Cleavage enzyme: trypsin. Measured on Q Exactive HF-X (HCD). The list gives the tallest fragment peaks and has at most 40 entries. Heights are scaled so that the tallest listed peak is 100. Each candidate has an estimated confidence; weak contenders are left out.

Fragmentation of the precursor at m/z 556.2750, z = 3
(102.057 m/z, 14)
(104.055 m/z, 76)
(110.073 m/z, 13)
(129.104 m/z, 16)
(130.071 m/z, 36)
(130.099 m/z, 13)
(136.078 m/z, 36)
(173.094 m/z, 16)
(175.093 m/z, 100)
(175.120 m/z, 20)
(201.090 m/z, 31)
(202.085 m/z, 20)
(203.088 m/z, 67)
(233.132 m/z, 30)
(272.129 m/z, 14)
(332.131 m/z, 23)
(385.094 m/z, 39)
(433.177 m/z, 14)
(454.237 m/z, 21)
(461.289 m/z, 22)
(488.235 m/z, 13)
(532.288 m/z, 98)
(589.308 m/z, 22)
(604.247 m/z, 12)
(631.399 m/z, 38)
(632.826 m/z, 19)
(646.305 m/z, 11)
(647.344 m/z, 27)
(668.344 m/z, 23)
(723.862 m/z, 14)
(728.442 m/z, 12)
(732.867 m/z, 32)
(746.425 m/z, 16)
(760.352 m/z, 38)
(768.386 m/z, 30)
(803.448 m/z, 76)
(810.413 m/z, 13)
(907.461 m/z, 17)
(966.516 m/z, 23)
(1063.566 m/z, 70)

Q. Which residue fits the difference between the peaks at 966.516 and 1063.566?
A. The interval measures 97.050 and matches proline (P), residue mass 97.053.

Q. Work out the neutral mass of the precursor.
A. Taking the proton mass 1.00728 off the m/z and then multiplying by 3 gives 1665.803 Da.

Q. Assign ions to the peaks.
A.
| m/z | ion |
|---|---|
| 175.120 | y1 |
| 461.289 | y4 |
| 631.399 | y6 |
| 746.425 | y7 |
| 803.448 | y8 |
| 966.516 | y9 |
| 1063.566 | y10 |
| 532.288 | y10^2+ |
| 589.308 | y11^2+ |
| 632.826 | y12^2+ |
| 668.344 | y13^2+ |
| 732.867 | y14^2+ |
| 768.386 | y15^2+ |
| 203.088 | b2 |
| 332.131 | b3 |
| 604.247 | b6 |
| 723.862 | y14-18^2+ |
| 175.093 | a2 |
| 173.094 | int AE-28 |
| 201.090 | int AE |
| 202.085 | int SN |
| 272.129 | int AEA |
| 433.177 | int PYGD |
| 102.057 | immonium E |
| 104.055 | immonium M |
| 136.078 | immonium Y |

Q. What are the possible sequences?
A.
* MAEASNPYGDGLASKR, 0.99

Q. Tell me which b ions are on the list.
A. b2, b3 and b6.